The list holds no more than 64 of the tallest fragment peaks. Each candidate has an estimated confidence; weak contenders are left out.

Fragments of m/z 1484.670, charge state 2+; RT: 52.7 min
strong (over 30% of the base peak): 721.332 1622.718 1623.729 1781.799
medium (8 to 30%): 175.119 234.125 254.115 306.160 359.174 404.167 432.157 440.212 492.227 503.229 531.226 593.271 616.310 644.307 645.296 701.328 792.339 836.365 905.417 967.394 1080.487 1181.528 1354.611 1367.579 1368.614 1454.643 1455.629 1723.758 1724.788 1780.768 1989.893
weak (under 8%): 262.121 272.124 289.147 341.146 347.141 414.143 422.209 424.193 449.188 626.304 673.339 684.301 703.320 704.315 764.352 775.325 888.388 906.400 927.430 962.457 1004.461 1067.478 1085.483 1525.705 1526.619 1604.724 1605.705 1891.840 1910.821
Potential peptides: {"NFPSSC[Carbamidomethyl]VLGPEGTPASWTLMDQTGEMR": "99%"}
Intensity explained: 72%
Bonds covered: 19 of 26
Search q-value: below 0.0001
From protein: Glycine N-acyltransferase (Glyat, Q91XE0)
Location: 203-229
Neutral mass: 2967.325 Da
Order not shown by the fragments: N1-F2, S4-V7, P10-E11, S16-W17, G24-E25
Peak identities: 175.119 = y1 | 234.125 = a2 | 254.115 = internal PSS-H2O | 262.121 = b2 | 272.124 = internal PSS | 306.160 = y2 | 341.146 = internal GPEG | 347.141 = internal SC[Carbamidomethyl]V | 359.174 = b3 | 432.157 = internal PSSC[Carbamidomethyl] | 492.227 = y4 | 531.226 = internal PSSC[Carbamidomethyl]V | 593.271 = y5 | 644.307 = internal PSSC[Carbamidomethyl]VL | 703.320 = y6-H2O | 704.315 = y6-NH3 | 721.332 = y6 | 792.339 = b7 | 836.365 = y7 | 888.388 = b8-NH3 | 905.417 = b8 | 962.457 = b9 | 967.394 = y8 | 1080.487 = y9 | 1181.528 = y10 | 1454.643 = y12 | 1525.705 = y13 | 1604.724 = y14-H2O | 1605.705 = y14-NH3 | 1622.718 = y14 | 1623.729 = y14 13C | 1723.758 = y15 | 1780.768 = y16 | 1891.840 = y17-H2O | 1989.893 = y18-NH3

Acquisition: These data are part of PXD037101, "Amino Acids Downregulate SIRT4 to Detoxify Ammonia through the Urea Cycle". The sample material stems from Mus musculus. Digestion of the proteins employed trypsin. Instrument: Orbitrap Fusion Lumos (fragmentation by HCD).